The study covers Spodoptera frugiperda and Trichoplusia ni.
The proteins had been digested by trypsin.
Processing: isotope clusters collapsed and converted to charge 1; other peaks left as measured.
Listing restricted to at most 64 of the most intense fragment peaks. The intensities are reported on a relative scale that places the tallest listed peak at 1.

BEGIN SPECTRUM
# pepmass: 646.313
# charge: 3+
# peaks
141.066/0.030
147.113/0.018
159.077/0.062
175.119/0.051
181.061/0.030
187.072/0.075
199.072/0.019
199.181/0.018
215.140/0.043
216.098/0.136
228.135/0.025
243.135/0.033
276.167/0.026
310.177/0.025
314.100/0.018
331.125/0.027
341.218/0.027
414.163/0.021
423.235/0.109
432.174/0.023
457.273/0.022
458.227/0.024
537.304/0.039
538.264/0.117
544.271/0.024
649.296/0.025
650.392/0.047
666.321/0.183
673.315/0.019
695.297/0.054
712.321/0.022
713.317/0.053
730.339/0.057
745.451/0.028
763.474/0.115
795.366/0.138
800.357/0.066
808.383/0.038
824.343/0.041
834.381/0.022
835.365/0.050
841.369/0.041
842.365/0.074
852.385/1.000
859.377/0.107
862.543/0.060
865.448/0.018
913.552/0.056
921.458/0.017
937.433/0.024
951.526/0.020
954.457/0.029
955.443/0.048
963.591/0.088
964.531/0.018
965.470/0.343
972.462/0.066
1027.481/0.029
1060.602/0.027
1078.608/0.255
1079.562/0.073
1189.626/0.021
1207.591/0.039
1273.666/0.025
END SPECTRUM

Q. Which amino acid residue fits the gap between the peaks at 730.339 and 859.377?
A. Difference 129.038, in line with glutamate (E) (residue mass 129.043).

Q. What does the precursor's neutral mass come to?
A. Mass (neutral) 1935.917 Da, computed as (m/z − 1.00728) × 3.

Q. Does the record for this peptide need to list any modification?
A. No reportable modification.

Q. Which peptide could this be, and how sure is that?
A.
- GESQTNIEILGEQDFTR, 99%

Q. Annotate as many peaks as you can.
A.
175.119  y1 +R
276.167  y2 +T
423.235  y3 +F
538.264  y4 +D
666.321  y5 +Q
795.366  y6 +E
852.385  y7 +G
965.470  y8 +L
1207.591  y10 +EI
187.072  b2 +GE
730.339  b7
859.377  b8 +E
972.462  b9 +I
649.296  y5-17
834.381  y7-18
835.365  y7-17
712.321  b7-18
713.317  b7-17
841.369  b8-18
954.457  b9-18
955.443  b9-17
159.077  a2
215.140  int. IE-28
216.098  int. SQ
228.135  int. NI
243.135  int. IE
458.227  int. TNIE

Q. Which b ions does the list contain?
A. b2, b7, b8 and b9.

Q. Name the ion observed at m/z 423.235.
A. Ion y3 is the peak at m/z 423.235: the last 3 residues (FTR), charge 1+.